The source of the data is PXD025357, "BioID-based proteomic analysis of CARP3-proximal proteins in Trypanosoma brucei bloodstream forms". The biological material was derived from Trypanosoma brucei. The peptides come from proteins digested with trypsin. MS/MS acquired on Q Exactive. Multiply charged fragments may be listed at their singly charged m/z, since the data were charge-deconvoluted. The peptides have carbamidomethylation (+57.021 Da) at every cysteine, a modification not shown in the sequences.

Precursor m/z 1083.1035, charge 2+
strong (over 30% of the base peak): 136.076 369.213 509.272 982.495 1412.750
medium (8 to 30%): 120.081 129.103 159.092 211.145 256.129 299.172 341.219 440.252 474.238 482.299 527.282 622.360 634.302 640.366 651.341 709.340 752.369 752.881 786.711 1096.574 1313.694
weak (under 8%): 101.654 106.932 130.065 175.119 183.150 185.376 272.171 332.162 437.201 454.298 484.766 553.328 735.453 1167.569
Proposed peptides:
- LPTGIASIVFAIPAYAAYAQK (99%)
PTMs: none
Intensity explained: 73%
Backbone bonds with an ion: 10 of 20
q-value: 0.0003
From protein: RNA-binding protein, putative (Tb03.28C22.910, Q57WA3)
Species: Trypanosoma brucei
Residues whose order the peaks leave open: L1-P2, T3-G4, F10-I12, P13-Y15, Y18-K21
Labelled peaks:
| m/z | ion |
|---|---|
| 509.272 | y(4)+ |
| 651.341 | y(6)+ |
| 982.495 | y(9)+ |
| 1313.694 | y(12)+ |
| 1412.750 | y(13)+ |
| 211.145 | b(2)+ |
| 369.213 | b(4)+ |
| 482.299 | b(5)+ |
| 553.328 | b(6)+ |
| 640.366 | b(7)+ |
| 129.103 | y(1)-H2O+ |
| 622.360 | b(7)-H2O+ |
| 735.453 | b(8)-H2O+ |
| 183.150 | a(2)+ |
| 341.219 | a(4)+ |
| 256.129 | internal PTG |
| 332.162 | internal PAY |
| 440.252 | internal PTGIA |
| 474.238 | internal PAYAA |
| 527.282 | internal PTGIAS |
| 120.081 | Imm-F |
| 136.076 | Imm-Y |